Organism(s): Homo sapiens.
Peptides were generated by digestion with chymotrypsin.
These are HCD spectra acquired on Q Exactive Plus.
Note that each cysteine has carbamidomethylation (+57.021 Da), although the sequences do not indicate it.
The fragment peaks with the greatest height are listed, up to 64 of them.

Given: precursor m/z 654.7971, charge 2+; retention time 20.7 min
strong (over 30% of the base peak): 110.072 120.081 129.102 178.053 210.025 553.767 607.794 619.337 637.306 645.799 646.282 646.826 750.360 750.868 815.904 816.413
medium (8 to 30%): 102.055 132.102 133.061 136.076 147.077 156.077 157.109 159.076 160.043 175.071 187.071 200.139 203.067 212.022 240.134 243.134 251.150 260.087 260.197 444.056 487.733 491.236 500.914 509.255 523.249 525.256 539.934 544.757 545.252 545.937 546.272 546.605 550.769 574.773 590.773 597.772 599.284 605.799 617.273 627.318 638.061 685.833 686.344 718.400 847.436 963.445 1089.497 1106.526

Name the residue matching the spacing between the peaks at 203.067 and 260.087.
For a gap of 57.020, the match is glycine (G), with residue mass 57.021.

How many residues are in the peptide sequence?
Number of residues: 12.

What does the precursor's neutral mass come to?
By the relation M = (m/z − 1.00728) × 2, M is 1307.580 Da.

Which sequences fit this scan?
SDGSDEVKRAMN
Est. probability: 99%

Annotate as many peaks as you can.
102.055 is immonium E; 133.061 is y1; 175.071 is a2; 203.067 is b2; 260.087 is b3; 487.733 is b9++; 491.236 is y4; 523.249 is b10++; 525.256 is y9++; 544.757 is y10-H2O++; 545.252 is y10-NH3++; 553.767 is y10++; 619.337 is y5; 646.282 is precursor-NH3++; 718.400 is y6; 1089.497 is y10-NH3; 1106.526 is y10

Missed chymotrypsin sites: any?
The peptide contains none.